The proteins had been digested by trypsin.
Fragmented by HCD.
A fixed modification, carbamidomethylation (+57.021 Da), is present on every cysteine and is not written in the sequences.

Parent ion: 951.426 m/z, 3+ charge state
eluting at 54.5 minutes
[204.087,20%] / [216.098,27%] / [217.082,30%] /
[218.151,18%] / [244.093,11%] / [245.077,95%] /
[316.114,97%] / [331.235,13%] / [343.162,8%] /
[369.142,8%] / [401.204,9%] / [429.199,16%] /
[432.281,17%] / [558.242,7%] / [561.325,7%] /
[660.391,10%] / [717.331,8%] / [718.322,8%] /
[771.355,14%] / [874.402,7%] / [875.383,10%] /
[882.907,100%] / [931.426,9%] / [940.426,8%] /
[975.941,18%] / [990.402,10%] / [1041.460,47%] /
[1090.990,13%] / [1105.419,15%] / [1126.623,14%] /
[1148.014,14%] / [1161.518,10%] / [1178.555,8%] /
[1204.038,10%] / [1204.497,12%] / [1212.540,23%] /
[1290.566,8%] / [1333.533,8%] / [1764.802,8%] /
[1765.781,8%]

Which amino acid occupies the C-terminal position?
Lysine [K].

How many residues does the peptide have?
The peptide is 25 residues long.

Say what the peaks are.
218.151: y2 +AK, 331.235: y3 +L, 432.281: y4 +T, 561.325: y5 +E, 660.391: y6 +V, 1764.802: y15, 882.907: y15 2+, 940.426: y16 2+ +D, 975.941: y17 2+ +A, 1041.460: y18 2+ +M, 1090.990: y19 2+ +V, 1148.014: y20 2+ +N, 1212.540: y21 2+ +E, 245.077: b2 +DE, 316.114: b3 +A, 429.199: b4 +I, 558.242: b5 +E, 771.355: b7 +NV, 874.402: y15-NH3 2+, 217.082: a2, 401.204: a4, 216.098: internal-EN-CO, 244.093: internal-EN, 343.162: internal-ENV

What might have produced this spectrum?
DEAIENVMADPNNYRDDDDVETLAK (confident, 99%)

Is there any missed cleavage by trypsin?
1 altogether: after R15.